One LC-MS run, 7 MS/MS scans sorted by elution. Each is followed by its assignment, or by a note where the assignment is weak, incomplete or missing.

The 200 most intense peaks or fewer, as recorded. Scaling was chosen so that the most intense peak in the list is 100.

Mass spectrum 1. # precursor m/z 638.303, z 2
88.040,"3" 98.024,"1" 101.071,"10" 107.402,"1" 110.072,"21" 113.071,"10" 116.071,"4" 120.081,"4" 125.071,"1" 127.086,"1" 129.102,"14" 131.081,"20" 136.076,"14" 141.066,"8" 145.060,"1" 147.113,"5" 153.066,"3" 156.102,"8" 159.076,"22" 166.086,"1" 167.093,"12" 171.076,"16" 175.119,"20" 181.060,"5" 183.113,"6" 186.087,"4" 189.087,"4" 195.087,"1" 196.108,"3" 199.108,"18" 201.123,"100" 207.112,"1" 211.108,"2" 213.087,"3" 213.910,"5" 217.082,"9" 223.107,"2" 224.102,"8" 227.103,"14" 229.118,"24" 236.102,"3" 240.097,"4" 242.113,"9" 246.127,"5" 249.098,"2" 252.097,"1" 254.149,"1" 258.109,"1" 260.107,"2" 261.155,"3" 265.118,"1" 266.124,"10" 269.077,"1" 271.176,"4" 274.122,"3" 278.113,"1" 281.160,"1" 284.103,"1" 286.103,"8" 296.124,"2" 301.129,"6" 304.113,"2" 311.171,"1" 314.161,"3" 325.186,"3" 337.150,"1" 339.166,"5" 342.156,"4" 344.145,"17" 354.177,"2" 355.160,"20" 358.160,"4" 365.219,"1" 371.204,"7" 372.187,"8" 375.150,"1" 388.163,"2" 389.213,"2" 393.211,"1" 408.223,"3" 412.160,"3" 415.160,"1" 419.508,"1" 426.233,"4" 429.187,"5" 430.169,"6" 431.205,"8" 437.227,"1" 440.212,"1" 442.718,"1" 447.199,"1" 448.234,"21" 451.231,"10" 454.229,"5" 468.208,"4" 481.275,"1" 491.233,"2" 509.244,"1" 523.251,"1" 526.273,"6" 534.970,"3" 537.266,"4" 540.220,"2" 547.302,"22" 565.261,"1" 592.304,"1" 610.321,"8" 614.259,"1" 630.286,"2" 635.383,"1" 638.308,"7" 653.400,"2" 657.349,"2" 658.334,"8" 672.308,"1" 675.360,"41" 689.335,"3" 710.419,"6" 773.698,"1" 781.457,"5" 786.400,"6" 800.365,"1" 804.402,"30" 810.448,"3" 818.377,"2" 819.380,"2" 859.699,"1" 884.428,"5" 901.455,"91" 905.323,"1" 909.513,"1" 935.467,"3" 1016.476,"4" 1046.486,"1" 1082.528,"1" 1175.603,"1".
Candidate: ASTDPEQVC[Carbamidomethyl]IR (high, 99%)
Mods: carbamidomethylation on C9
Precursor neutral mass: 1274.591 Da
Ions assigned:
88.040	immonium D
101.071	immonium Q
131.081	a2
141.066	b2-H2O
159.076	b2
175.119	y1
242.113	b3-H2O
271.176	y2-NH3
286.103	int. STD-H2O
304.113	int. STD
337.150	int. PEQ-H2O
355.160	int. PEQ
375.150	b4
388.163	int. QVC[Carbamidomethyl]
431.205	y3-NH3
442.718	y7-NH3²⁺
448.234	y3
451.231	y7²⁺
454.229	int. PEQV
547.302	y4
614.259	int. PEQVC[Carbamidomethyl]
658.334	y5-NH3
675.360	y5
804.402	y6
884.428	y7-NH3
901.455	y7
1016.476	y8

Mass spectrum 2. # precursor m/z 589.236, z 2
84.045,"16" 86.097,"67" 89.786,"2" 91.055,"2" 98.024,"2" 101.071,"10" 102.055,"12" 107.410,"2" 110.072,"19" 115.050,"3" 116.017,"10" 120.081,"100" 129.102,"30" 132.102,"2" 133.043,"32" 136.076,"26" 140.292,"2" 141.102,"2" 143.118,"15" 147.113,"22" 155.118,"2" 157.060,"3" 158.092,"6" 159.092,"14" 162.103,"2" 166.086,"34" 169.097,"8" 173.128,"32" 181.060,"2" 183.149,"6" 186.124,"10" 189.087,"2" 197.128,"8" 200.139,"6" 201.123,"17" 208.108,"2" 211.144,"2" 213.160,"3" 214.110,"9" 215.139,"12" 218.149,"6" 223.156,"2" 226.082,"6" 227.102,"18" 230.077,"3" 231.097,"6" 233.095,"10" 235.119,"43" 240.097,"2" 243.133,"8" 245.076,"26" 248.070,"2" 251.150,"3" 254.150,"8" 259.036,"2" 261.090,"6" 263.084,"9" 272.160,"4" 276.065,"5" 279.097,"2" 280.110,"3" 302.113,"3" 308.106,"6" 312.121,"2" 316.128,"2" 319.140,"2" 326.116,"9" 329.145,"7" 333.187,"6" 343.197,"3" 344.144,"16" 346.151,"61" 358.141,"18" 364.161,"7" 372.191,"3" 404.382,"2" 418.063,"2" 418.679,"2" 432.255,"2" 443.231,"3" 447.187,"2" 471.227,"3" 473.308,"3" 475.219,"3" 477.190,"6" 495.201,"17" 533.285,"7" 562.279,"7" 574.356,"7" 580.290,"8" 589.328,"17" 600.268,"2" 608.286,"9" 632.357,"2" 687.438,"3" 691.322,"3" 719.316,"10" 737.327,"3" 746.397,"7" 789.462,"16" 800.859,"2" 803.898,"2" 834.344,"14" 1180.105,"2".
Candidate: HPEMLEDC[Carbamidomethyl]F (high, 99%)
Mods: carbamidomethylation on C8
Precursor neutral mass: 1176.457 Da
Ions assigned:
84.045	immonium E-H2O
86.097	immonium L/I
102.055	immonium E
110.072	immonium H
120.081	immonium F
133.043	immonium C(cam)
166.086	y1
235.119	b2
308.106	y2-H2O
326.116	y2
346.151	b3-H2O
358.141	int. PEM
364.161	b3
471.227	int. PEML
477.190	b4-H2O
495.201	b4
580.290	a5
600.268	int. PEMLE
608.286	b5
719.316	b6-H2O
737.327	b6
834.344	b7-H2O

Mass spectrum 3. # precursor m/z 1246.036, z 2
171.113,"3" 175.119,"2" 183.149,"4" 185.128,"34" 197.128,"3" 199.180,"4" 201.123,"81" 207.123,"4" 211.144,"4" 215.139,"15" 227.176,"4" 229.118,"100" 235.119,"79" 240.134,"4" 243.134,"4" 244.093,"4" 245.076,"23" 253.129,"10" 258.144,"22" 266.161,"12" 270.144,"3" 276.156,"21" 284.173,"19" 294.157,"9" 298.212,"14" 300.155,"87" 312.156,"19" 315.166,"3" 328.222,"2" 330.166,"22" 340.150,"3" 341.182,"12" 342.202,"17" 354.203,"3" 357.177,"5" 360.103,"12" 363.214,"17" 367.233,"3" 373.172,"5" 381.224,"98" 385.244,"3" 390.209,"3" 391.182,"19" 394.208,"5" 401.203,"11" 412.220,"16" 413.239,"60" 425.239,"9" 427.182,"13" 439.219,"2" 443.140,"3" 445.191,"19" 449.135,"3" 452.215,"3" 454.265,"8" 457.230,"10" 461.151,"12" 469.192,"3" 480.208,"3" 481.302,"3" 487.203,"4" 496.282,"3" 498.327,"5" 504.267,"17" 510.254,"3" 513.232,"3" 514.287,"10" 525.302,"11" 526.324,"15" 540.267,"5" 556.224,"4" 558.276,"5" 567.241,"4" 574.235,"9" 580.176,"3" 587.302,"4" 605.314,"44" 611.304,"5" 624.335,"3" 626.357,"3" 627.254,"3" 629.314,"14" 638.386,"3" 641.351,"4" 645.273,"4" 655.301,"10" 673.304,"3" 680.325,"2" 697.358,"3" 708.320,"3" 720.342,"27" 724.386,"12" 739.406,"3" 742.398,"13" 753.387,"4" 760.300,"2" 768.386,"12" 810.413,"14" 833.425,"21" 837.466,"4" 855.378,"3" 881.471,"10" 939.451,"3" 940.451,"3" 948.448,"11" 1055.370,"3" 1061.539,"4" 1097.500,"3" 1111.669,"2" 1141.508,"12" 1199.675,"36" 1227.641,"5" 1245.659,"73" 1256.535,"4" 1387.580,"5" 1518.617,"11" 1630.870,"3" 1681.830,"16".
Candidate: DIAITDDEVMMDSDEGSGLDPHK as its M+1 isotope (high, 99%)
Mods: none
Precursor neutral mass: 2490.057 Da (M+1 peak)
Ions assigned:
201.123	a2
229.118	b2
240.134	int. SGL-H2O
258.144	int. SGL
266.161	y2-H2O
284.173	y2
298.212	int. IAI
300.155	b3
312.156	int. ITD-H2O
315.166	int. GSGL
330.166	int. ITD
360.103	int. DDE
363.214	y3-H2O
373.172	int. SGLD
381.224	y3
385.244	a4
401.203	int. AITD
413.239	b4
445.191	int. ITDD
449.135	int. MDSD
461.151	int. TDDE
496.282	b5-H2O
514.287	b5
611.304	b6-H2O
629.314	b6
753.387	y7
810.413	y8
855.378	b8-H2O
939.451	y9
940.451	y9 13C
1141.508	y11
1256.535	y12
1387.580	y13
1518.617	y14

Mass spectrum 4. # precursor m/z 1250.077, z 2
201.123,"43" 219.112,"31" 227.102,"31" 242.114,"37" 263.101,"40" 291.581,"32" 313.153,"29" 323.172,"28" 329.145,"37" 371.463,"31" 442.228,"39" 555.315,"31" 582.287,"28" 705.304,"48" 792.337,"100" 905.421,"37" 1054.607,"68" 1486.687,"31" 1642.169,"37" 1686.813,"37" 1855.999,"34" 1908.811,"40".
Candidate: AFDFTSGSISPEQQVISEENDAK (fairly high, 90%)
Mods: none
Precursor neutral mass: 2498.139 Da
Ions assigned:
201.123	y2-NH3
219.112	b2
582.287	int. PEQQV
705.304	y6
792.337	y7
905.421	y8
1486.687	y13
1686.813	y15

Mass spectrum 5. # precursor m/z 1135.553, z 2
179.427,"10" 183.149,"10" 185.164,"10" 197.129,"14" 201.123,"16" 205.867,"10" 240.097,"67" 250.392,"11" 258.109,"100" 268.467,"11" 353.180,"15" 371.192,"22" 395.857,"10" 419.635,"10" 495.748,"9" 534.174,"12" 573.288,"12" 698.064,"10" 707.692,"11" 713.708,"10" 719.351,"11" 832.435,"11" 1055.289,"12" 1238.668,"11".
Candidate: EQILSYDSDLLC[Carbamidomethyl]LQEVESK as its M+1 isotope (low, 60%)
Precursor neutral mass: 2269.091 Da (M+1 peak)
Ions assigned:
201.123	int. LS
240.097	b2-H2O
258.109	b2
353.180	b3-H2O
371.192	b3
573.288	y5-H2O
719.351	y6
832.435	y7

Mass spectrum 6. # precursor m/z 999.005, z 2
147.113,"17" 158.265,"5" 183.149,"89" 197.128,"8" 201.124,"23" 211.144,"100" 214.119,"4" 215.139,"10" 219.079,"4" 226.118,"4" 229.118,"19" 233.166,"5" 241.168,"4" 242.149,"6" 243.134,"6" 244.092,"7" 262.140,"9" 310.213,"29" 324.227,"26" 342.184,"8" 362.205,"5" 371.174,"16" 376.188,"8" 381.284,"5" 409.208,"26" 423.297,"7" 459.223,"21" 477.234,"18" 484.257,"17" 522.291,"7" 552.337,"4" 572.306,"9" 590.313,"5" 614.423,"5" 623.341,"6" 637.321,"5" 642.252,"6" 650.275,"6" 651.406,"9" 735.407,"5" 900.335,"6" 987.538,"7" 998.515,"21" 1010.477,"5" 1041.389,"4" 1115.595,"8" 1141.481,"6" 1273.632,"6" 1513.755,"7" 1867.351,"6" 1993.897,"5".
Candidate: PILC[Carbamidomethyl]PDWGADEELQLIK (fairly high, 90%)
Mods: carbamidomethylation on C4
Precursor neutral mass: 1995.995 Da
Ions assigned:
147.113	y1
183.149	a2
211.144	b2
215.139	int. EL-CO
242.149	int. LQ
243.134	int. EL
244.092	int. GAD
324.227	b3
371.174	int. LC[Carbamidomethyl]P
484.257	b4
614.423	y5
642.252	int. PDWGAD
987.538	y8
1010.477	b9
1115.595	y10
1513.755	y13

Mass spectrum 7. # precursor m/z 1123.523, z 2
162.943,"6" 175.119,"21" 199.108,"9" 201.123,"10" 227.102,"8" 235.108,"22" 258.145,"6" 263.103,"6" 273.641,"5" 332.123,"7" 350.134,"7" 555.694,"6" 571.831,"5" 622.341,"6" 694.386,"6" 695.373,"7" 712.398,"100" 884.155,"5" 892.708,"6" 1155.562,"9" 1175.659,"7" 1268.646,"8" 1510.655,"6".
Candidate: DFSLGDIDDLENAEPPLTER (fairly high, 90%)
Mods: none
Precursor neutral mass: 2245.031 Da
Ions assigned:
175.119	y1
199.108	int. EP-CO
201.123	int. SL
227.102	int. EP
235.108	a2
258.145	int. SLG
263.103	b2
332.123	b3-H2O
350.134	b3
694.386	y6-H2O
695.373	y6-NH3
712.398	y6
1155.562	y10
1268.646	y11

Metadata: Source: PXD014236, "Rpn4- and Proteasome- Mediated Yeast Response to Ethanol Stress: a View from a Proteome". Sample organism: Saccharomyces cerevisiae. Baker's yeast strains (wild type, RPN4 deletion, and reduced-proteasome PRE1 promoter mutant) were exposed briefly to ethanol. The proteomes were compared to see how the ubiquitin-proteasome system and Rpn4 shape the ethanol stress response. Sample conditions: medium: YPD. Proteolysis: trypsin. Data were collected on Q Exactive HF.